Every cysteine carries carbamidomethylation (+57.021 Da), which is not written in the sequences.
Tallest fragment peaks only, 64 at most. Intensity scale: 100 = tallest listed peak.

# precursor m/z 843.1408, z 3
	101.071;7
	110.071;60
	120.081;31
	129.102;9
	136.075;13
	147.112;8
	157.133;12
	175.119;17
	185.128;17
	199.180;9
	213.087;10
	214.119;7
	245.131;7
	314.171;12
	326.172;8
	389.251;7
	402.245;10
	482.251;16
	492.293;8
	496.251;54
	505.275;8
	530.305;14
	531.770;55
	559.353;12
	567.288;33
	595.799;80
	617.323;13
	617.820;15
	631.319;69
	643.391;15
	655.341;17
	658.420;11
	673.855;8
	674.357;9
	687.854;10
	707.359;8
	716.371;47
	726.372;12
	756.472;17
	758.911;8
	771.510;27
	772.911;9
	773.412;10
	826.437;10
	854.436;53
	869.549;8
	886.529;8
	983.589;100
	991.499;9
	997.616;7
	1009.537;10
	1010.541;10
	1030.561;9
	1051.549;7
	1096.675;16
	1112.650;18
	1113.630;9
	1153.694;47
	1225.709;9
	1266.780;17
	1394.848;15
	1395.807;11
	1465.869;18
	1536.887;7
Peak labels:
m/z 175.12: y1+ +R
m/z 389.25: y3+ +LT
m/z 559.35: y5+ +AV
m/z 658.42: y6+ +V
m/z 771.51: y7+ +L
m/z 886.53: y8+ +D
m/z 983.59: y9+ +P
m/z 492.29: y9++
m/z 1096.68: y10+ +L
m/z 1153.69: y11+ +G
m/z 1266.78: y12+ +L
m/z 1394.85: y14+ +GA
m/z 1465.87: y15+ +A
m/z 655.34: b5+
m/z 726.37: b6+ +A
m/z 854.44: b7+ +Q
m/z 991.50: b8+ +H
m/z 496.25: b8++
m/z 531.77: b9++ +A
m/z 567.29: b10++ +A
m/z 595.80: b11++ +G
m/z 631.32: b12++ +A
m/z 687.85: b13++ +L
m/z 716.37: b14++ +G
m/z 772.91: b15++ +L
m/z 707.36: b14-H2O++
m/z 826.44: a7+
m/z 157.13: internal LA-CO
m/z 185.13: internal LA
m/z 213.09: internal PD
m/z 326.17: internal LPD
m/z 101.07: imm. Q
m/z 110.07: imm. H
m/z 773.41: b15++ isotope
ID: [Formyl]-RDELLAQHAAGALGLPDLVAVLTR, tentative

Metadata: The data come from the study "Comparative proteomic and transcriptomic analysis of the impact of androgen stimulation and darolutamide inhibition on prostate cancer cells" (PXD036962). The sample under study is from Homo sapiens. The sample: strain: VCaP; material: prostate cancer cell line. Cleaved with trypsin. Acquisition details: instrument Q Exactive Plus, fragmentation HCD.